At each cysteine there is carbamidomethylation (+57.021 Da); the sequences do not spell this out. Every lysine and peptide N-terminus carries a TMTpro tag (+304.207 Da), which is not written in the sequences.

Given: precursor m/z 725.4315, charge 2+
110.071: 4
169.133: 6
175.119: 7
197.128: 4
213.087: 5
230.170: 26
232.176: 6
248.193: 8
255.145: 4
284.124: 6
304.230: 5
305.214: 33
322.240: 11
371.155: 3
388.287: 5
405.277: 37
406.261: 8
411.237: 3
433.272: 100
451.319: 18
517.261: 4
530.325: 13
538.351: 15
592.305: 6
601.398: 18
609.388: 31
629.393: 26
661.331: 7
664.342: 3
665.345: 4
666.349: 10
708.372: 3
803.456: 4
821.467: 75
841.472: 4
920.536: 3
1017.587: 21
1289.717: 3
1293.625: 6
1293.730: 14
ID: QPVPDASK (0.99)
PTMs: only the fixed ones; Molecular formula: C52[13C]14H110N12[15N]4O19; Matched intensity: 75%; Bond coverage: 6 of 7; Protein: PDZ and LIM domain protein 7 (Pdlim7, Q3TJD7); Species: Mus musculus
Labelled peaks:
110.071: 4 = ?
169.133: 6 = internal-PV-CO
175.119: 7 = ?
197.128: 4 = internal-PV
213.087: 5 = internal-PD
230.170: 26 = ?
232.176: 6 = ?
248.193: 8 = ?
255.145: 4 = ?
284.124: 6 = internal-PDA
304.230: 5 = ?
305.214: 33 = tag ion
322.240: 11 = ?
371.155: 3 = internal-PDAS
388.287: 5 = ?
405.277: 37 = a1
406.261: 8 = ?
411.237: 3 = y5²⁺
433.272: 100 = b1
451.319: 18 = y1
517.261: 4 = ?
530.325: 13 = b2
538.351: 15 = y2
592.305: 6 = ?
601.398: 18 = a3
609.388: 31 = y3
629.393: 26 = b3
661.331: 7 = ?
664.342: 3 = ?
665.345: 4 = ?
666.349: 10 = ?
708.372: 3 = ?
803.456: 4 = y5-H2O
821.467: 75 = y5
841.472: 4 = b5
920.536: 3 = y6
1017.587: 21 = y7
1289.717: 3 = ?
1293.625: 6 = ?
1293.730: 14 = ?

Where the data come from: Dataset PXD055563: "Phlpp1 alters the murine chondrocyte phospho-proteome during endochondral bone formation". The sample was obtained from Mus musculus. Sample conditions: material: chondrocytes; extract: total protein (unenriched); fraction: 02. Enzyme: trypsin. Measured on Orbitrap Fusion Lumos.